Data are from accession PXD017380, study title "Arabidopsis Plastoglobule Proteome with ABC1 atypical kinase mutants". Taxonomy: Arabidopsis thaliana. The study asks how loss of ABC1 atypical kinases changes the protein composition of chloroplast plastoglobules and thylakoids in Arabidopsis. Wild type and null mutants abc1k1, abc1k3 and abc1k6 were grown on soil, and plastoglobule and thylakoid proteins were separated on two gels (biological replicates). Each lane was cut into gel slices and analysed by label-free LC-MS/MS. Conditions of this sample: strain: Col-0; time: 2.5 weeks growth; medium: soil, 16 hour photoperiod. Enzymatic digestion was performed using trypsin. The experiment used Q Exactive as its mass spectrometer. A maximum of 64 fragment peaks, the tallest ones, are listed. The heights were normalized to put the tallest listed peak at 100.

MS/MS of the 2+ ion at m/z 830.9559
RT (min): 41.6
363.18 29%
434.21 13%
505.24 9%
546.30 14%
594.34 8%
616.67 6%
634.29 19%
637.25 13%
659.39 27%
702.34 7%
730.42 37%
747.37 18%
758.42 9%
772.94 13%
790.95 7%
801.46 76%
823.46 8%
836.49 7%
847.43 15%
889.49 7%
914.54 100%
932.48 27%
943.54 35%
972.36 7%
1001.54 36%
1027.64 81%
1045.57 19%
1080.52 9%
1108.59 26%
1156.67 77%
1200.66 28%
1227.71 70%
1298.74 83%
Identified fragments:
y5: 546.30
y6 +I: 659.39
y7 +A: 730.42
y8 +A: 801.46
y9 +I: 914.54
y10 +I: 1027.64
y11 +E: 1156.67
y12 +A: 1227.71
y13 +A: 1298.74
b4: 434.21
b5 +A: 505.24
b6 +E: 634.29
b7 +I: 747.37
Best match: AYQAAEIIAAINGISR [99%]
PTMs: none
Formula: C73H121N21O23
Mass error: +1.7 ppm
Share of listed intensity explained: 66%
Backbone bonds with an ion: 9 of 15
Neutral mass: 1659.897 Da
Residues the ladder does not order: A1-Q3, N12-R16